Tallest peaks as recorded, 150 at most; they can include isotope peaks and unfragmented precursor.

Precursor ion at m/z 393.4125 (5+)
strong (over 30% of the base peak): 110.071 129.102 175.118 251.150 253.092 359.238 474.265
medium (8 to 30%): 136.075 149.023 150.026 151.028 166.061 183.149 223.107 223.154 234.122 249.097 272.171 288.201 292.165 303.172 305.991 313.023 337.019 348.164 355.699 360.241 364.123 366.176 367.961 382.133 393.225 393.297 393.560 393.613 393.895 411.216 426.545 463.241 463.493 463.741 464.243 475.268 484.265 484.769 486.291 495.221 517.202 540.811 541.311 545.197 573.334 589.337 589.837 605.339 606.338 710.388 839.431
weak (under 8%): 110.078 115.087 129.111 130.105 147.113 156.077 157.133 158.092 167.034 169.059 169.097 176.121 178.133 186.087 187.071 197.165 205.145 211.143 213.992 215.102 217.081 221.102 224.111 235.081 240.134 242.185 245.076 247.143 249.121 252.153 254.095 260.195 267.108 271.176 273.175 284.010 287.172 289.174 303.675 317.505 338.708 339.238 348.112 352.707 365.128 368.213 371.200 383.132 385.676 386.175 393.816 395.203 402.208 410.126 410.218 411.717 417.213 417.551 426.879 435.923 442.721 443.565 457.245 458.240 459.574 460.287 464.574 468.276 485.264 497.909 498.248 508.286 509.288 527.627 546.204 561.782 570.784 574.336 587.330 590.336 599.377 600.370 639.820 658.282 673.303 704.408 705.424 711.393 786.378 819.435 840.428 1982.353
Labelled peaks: 175.118 -> y1 +R, 288.201 -> y2 +L, 359.238 -> y3 +A, 474.265 -> y4 +D, 573.334 -> y5 +V, 287.172 -> y5(2+), 710.388 -> y6 +H, 355.699 -> y6(2+), 839.431 -> y7 +E, 484.265 -> y8(2+) +K, 540.811 -> y9(2+) +L, 589.337 -> y10(2+) +P, 435.923 -> y11(3+) +K, 251.150 -> b2 +LH, 366.176 -> b3 +D, 495.221 -> b4 +E, 658.282 -> b5 +Y, 786.378 -> b6 +K, 158.092 -> y1-NH3, 271.176 -> y2-NH3, 457.245 -> y4-NH3, 411.216 -> y7-H2O(2+), 348.164 -> b3-H2O, 223.154 -> a2, 183.149 -> int. PL-CO, 187.071 -> int. DA, 211.143 -> int. PL, 215.102 -> int. VD, 217.081 -> int. DE-CO, 242.185 -> int. LK, 245.076 -> int. DE, 249.097 -> int. EH-H2O, 253.092 -> int. HD, 267.108 -> int. EH, 292.165 -> int. YK, 339.238 -> int. KPL, 364.123 -> int. HDE-H2O, 382.133 -> int. HDE, 395.203 -> int. KEH, 508.286 -> int. LKEH, 545.197 -> int. HDEY, 605.339 -> int. PLKEH, 704.408 -> int. PLKEHV, 110.071 -> immonium H, 136.075 -> immonium Y, 176.121 -> y1 iso1, 252.153 -> b2 iso1, 254.095 -> int. HD iso1, 360.241 -> y3 iso1, 365.128 -> int. HDE-H2O iso1, 411.717 -> y7-H2O(2+) iso1, 475.268 -> y4 iso1, 484.769 -> y8(2+) iso1, 509.288 -> int. LKEH iso1, 541.311 -> y9(2+) iso1, 546.204 -> int. HDEY iso1, 574.336 -> y5 iso1, 589.837 -> y10(2+) iso1, 590.336 -> y10(2+) iso2, 606.338 -> int. PLKEH iso1, 711.393 -> y6 iso1, 840.428 -> y7 iso1
Possible peptides: {"LHDEYKPLKEHVDALR": 0.99}
Mods: none; Chemical formula: C88H139N25O26; Mass error: -3.1 ppm; Intensity explained: 57%; Order not fixed by the main ion series: L1-H2

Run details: The sample derives from Homo sapiens. The enzyme used for digestion was trypsin. Which fragmentation method? HCD.